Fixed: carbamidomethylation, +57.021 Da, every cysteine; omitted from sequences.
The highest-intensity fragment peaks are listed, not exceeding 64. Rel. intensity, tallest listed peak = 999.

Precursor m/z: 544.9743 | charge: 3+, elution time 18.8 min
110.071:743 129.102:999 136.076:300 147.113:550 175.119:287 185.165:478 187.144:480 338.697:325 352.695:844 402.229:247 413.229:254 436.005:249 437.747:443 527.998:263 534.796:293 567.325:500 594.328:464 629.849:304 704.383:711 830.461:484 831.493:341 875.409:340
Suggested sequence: RPLAEHVAIEAAIDK
Confidence in the match: 0.85
Lower-ranked matches: something unlisted 0.15
PTMs: none; Formula: C72H121N21O22; Monoisotopic mass: 1631.8995 Da; Mass error: +1.0 ppm; Share of listed intensity explained: 66%; Bonds covered: 7 of 14; Stretches of unproven order: R1-E5, I9-A11, I13-D14
Labelled peaks: 110.071 H immonium; 129.102 y1-H2O; 147.113 y1; 175.119 b3-H2O(2+); 352.695 b6(2+); 402.229 b7(2+); 437.747 b8(2+); 567.325 b5; 594.328 b11(2+); 629.849 b12(2+); 704.383 b6; 830.461 y8

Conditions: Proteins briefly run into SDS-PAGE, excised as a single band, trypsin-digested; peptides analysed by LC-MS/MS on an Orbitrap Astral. Sample conditions: material: biological traces on historical clothing; extract: SDS-PAGE single band, trypsin digest. Enzyme used for proteolysis: trypsin. The instrument used was Orbitrap Astral.